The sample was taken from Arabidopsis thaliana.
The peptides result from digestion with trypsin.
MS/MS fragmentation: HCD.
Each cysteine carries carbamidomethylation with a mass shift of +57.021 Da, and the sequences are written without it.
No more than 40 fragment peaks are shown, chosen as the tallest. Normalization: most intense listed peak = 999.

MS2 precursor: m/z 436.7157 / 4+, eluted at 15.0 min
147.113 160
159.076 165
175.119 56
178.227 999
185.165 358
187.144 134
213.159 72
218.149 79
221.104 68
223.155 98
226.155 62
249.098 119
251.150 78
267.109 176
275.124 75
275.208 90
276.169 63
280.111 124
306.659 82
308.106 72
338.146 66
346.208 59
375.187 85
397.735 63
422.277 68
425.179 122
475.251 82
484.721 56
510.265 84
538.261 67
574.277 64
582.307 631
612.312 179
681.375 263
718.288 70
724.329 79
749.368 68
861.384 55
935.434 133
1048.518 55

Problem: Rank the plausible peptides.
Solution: GTISAEHLADHHEQAK
Match probability: 99%

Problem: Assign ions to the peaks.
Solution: 147.113 (y1); 159.076 (b2); 218.149 (y2); 306.659 (y5^2+); 338.146 (int AEH); 346.208 (y3); 375.187 (y6^2+); 425.179 (int SAEH); 475.251 (y4); 612.312 (y5); 749.368 (y6); 935.434 (y8); 1048.518 (y9)